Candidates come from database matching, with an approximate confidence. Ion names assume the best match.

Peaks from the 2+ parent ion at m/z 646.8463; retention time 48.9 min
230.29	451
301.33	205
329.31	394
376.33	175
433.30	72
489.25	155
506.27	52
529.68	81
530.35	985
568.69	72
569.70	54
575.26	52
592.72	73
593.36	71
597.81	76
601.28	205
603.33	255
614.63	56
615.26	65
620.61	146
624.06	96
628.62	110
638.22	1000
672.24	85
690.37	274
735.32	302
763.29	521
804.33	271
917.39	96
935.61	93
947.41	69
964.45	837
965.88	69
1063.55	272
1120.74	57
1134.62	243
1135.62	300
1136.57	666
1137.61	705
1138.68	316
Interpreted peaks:
* 376.33 = y1
* 433.30 = y2
* 530.35 = y3
* 690.37 = y4
* 804.33 = y5
* 964.45 = y6
* 329.31 = b1
* 489.25 = b2
* 603.33 = b3
* 763.29 = b4
* 917.39 = b6
* 947.41 = y6-NH3
* 301.33 = a1
* 575.26 = a3
* 638.22 = precursor-H2O++
Top candidate: [+229.1629]-VC[+57.0215]NC[+57.0215]PGK[+229.1629]
Match probability: 0.99
Error: -0.2 ppm
Intensity explained: 53%
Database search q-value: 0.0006
Source protein: Phosphoglycerate dehydrogenase (PAPYR_6384, A0ABQ8UHT1)
Organism: Paratrimastix pyriformis
Measured neutral mass: 1291.678 Da
Order not fixed by the main ion series: none

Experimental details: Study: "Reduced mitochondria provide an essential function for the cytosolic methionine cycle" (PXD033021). organism=Paratrimastix pyriformis. Protease used: trypsin. Acquired on Orbitrap Fusion with CID. Expect fragment mass errors of up to 0.5 m/z.